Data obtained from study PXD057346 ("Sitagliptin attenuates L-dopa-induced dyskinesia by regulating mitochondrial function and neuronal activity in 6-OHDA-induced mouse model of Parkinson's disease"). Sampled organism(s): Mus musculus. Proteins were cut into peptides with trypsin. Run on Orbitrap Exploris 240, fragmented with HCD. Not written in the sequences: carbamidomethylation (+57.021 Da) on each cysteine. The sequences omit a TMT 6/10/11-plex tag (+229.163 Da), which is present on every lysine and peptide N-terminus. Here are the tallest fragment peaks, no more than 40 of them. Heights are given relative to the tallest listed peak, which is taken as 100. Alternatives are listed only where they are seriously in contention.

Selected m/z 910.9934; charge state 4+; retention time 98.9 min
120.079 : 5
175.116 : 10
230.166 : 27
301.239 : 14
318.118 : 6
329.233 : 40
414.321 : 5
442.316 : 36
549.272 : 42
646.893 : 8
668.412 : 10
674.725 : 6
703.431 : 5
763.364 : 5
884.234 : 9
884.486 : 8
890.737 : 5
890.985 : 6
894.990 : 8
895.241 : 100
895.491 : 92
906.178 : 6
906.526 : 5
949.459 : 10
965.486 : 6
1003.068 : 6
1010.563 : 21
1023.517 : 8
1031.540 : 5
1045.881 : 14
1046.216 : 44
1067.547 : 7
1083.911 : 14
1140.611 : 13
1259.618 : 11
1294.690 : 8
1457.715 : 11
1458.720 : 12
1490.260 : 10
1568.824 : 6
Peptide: VIPELN(-nh3)GKLTGM(ox)AFRVPTPNVSVVDLTCR - unlikely, 35%
Annotated peaks:
549.27	y4
329.23	b1
442.32	b2
230.17	cleaved tag
301.24	a1
1458.72	y13 13C
1457.72	y13
1259.62	y11
668.41	b4
175.12	y1
949.46	y8
646.89	b8^2+
894.99	parent-CH4SO^4+
318.12	y2-NH3
763.36	y6
414.32	a2
703.43	b9^2+
120.08	immonium F